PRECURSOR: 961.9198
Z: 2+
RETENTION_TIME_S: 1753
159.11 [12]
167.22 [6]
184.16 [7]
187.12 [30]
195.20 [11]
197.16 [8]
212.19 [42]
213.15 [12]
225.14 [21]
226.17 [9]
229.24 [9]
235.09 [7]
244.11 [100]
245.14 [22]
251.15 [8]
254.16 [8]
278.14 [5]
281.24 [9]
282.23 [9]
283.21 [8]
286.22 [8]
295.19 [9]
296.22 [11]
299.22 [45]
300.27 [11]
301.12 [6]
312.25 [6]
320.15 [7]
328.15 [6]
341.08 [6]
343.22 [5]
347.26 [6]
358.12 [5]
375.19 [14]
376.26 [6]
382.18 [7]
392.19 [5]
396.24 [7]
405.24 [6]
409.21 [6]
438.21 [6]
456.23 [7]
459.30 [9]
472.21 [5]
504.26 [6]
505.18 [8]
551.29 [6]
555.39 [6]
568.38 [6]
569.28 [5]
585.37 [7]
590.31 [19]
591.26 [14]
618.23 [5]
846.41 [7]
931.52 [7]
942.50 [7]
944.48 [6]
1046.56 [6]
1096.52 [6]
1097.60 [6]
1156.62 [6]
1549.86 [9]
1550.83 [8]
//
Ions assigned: 295.19 is y2 +LY | 396.24 is y3 +T | 590.31 is y5 +HG | 931.52 is y8 +NNL | 187.12 is b2 +GE | 244.11 is b3 +G | 375.19 is b4 +M | 472.21 is b5 +P | 278.14 is y2-NH3 | 1156.62 is y10-H2O | 358.12 is b4-NH3 | 568.38 is b6-H2O | 159.11 is a2 | 347.26 is a4
Call: GEGMPNYENNNLHGTLY
Est. probability: 0.99
Mods: none
Formula: C82H119N23O29S
Calculated mass: 1921.8265 Da
Intensity explained: 33%
Bond coverage: 8 of 16
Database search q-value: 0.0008
Species: Apis mellifera
Measured neutral mass: 1921.825 Da
Termini: one end was not made by the enzyme

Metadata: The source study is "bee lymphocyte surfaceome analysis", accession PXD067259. Material from Apis mellifera was analysed. Recorded for this sample: material: hemocytes; extract: cell-surface tryptic shaving peptides. Protein cleavage by trypsin. Spectra were acquired by HCD fragmentation; the instrument was Orbitrap Exploris 240. Fragment masses are of low resolution, good to about 0.5 m/z.